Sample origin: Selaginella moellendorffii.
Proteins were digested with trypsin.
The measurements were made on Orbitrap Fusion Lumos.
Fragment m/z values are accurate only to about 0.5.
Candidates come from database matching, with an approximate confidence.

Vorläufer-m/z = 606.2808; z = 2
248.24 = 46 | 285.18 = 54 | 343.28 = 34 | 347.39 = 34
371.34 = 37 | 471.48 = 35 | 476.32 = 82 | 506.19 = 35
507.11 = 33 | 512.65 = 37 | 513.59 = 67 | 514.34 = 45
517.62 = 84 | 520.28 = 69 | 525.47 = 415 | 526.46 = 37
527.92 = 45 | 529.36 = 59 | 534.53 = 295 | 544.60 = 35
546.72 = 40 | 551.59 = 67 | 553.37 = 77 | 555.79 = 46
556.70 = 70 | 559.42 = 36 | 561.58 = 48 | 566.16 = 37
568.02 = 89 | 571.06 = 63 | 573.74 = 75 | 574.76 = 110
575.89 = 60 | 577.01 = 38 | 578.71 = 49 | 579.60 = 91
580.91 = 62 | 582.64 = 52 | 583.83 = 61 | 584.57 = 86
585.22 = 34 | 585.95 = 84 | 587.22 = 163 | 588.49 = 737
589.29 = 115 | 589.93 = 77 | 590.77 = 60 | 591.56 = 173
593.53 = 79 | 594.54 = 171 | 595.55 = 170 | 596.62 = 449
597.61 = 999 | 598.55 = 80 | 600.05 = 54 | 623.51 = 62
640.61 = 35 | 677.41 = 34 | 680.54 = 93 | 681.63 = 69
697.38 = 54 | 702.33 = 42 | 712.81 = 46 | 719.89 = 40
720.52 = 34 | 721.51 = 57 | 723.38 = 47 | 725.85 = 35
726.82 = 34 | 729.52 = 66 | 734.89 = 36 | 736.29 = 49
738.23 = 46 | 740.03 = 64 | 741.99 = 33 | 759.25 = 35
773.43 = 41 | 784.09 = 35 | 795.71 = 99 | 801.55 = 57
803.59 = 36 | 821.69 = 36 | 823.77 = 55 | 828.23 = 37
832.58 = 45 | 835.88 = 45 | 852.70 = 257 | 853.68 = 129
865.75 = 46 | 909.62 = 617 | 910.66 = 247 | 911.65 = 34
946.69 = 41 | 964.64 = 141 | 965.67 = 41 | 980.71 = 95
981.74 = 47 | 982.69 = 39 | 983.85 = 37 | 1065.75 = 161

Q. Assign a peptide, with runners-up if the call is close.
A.
* GSSAGGDGFEVTK [0.99]

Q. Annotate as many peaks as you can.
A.
- 248.24: y2
- 347.39: y3
- 476.32: y4
- 514.34: b7-H2O
- 525.47: y11-H2O^2
- 534.53: y11^2
- 597.61: precursor-H2O^2
- 623.51: y5
- 680.54: y6
- 795.71: y7
- 852.70: y8
- 853.68: y8 iso1
- 909.62: y9
- 910.66: y9 iso1
- 946.69: b11-H2O
- 964.64: b11
- 965.67: b11 iso1
- 980.71: y10
- 981.74: y10 iso1
- 1065.75: b12

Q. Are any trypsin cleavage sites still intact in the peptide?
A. No missed cleavages.

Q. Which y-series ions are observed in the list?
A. y2, y3, y4, y5, y6, y7, y8, y9, y10 and y11.

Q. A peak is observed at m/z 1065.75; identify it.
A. That peak, m/z 1065.75, is b12: the first 12 residues (GSSAGGDGFEVT), charge 1+.

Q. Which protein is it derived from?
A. OBG-type G domain-containing protein (SELMODRAFT_118203, D8QNY3), residues 47 to 59.